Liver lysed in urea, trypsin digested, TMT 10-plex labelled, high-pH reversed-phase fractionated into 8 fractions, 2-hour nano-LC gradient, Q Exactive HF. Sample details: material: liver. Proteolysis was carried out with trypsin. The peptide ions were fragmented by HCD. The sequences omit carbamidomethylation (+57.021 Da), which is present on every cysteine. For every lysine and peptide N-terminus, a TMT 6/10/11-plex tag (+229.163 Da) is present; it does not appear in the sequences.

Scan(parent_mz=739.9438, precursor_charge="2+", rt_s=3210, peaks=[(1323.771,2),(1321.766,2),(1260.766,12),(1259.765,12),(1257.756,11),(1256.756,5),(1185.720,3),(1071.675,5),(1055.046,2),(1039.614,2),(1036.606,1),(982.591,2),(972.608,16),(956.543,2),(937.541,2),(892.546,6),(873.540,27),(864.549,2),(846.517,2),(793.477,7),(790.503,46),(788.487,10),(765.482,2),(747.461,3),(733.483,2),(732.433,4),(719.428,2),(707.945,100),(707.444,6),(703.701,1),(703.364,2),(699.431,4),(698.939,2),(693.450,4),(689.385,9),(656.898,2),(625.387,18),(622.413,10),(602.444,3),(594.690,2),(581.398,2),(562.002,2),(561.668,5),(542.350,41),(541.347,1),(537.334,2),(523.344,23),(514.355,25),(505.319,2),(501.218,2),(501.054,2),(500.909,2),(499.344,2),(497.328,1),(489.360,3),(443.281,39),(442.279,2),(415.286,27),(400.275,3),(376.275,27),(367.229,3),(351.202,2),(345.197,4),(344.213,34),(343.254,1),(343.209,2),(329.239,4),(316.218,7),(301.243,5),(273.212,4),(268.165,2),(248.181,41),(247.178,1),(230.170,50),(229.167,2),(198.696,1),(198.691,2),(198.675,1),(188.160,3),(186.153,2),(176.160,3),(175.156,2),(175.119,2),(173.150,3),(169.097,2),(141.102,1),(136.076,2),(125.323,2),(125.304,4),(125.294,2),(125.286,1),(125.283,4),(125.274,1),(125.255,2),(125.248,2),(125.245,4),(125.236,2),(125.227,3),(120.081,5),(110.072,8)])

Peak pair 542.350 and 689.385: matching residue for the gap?
They sit 147.035 apart, and that matches methionine (M) with oxidation (residue mass 147.035).

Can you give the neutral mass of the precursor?
Result 1477.873 Da; calc: (m/z − 1.00728) × 2.

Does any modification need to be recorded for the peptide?
Yes. Mods: oxidation on M4.

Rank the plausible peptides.
NVVM[Oxidation]PAVFK [secure]

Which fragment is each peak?
precursor-CH4SO²⁺ (707.945) | intact tag (230.170) | y5 (790.503) | b3 (542.350) | b2 (443.281) | b1 (344.213) | y6-CH4SO (873.540) | y1 (376.275) | a2 (415.286) | a3 (514.355) | y2 (523.344) | b4-CH4SO (625.387) | y7-CH4SO (972.608) | y3 (622.413) | b4 (689.385) | a1 (316.218) | b6-CH4SO (793.477) | b7-CH4SO (892.546) | y8-CH4SO (1071.675) | imm. F (120.081) | y4 (693.450) | b8-CH4SO (1039.614) | b7 (956.543) | y6 (937.541) | internal PAV (268.165) | y7 (1036.606)